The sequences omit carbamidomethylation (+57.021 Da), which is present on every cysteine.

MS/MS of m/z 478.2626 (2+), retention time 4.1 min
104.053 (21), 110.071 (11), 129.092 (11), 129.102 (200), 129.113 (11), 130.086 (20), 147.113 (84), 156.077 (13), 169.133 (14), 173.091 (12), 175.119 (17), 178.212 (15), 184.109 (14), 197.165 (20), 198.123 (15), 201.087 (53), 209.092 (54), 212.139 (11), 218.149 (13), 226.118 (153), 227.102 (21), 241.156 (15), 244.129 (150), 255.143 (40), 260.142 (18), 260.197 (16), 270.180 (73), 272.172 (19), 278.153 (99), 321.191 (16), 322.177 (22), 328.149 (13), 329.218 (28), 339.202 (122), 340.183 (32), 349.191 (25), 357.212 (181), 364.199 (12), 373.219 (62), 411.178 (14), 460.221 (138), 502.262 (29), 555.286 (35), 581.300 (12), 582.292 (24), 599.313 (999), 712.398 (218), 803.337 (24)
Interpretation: DKLPETPR
Conf.: 99%
Modifications: none; Chemical formula: C41H70N12O14; Calculated monoisotopic mass: 954.5134 Da; Precursor mass error: -2.9 ppm; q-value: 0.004
Assigned peaks: Imm-R at 129.113, y1 at 175.119, b2-18 at 226.118, b2-17 at 227.102, b2 at 244.129, y2-17 at 255.143, y2 at 272.172, int. PET at 328.149, a3 at 329.218, b3-18 at 339.202, b3-17 at 340.183, b3 at 357.212, y3 at 373.219, y4 at 502.262, y5-18 at 581.300, y5-17 at 582.292, y5 at 599.313, y6 at 712.398

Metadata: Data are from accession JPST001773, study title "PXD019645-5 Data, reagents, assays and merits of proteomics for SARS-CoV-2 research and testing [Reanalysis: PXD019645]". Peptides were produced with trypsin as the protease. The instrument in this experiment was Orbitrap Fusion Lumos.